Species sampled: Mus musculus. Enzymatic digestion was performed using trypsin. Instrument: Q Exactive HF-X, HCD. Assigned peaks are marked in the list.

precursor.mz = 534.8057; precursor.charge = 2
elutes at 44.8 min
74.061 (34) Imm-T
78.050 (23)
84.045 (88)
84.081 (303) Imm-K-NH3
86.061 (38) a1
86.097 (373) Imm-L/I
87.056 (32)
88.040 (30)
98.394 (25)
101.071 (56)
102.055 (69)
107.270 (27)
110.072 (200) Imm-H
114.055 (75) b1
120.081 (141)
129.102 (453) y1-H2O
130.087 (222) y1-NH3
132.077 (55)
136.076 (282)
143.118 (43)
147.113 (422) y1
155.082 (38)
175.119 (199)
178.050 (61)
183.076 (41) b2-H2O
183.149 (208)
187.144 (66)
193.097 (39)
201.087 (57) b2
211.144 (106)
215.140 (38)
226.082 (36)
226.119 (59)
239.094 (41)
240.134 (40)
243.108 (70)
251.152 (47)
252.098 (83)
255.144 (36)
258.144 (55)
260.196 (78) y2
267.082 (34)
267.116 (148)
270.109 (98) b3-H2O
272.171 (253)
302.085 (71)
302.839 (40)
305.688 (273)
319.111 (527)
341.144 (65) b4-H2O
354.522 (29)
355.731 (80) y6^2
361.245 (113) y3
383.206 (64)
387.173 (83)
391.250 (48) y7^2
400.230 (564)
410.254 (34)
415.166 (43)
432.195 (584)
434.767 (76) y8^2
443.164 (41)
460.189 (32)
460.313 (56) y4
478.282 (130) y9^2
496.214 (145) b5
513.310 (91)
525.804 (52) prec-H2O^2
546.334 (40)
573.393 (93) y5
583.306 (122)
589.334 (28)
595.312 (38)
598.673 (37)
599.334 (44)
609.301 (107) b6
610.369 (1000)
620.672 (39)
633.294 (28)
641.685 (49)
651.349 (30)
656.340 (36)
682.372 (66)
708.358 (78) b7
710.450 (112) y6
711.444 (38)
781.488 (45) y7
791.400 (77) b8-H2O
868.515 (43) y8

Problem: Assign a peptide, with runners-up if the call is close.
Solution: {"[Acetyl]-ASSAHLVTIK": "near certain, 99%"}

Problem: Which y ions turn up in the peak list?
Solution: y1, y2, y3, y4, y5, y6, y7, y8 and y9.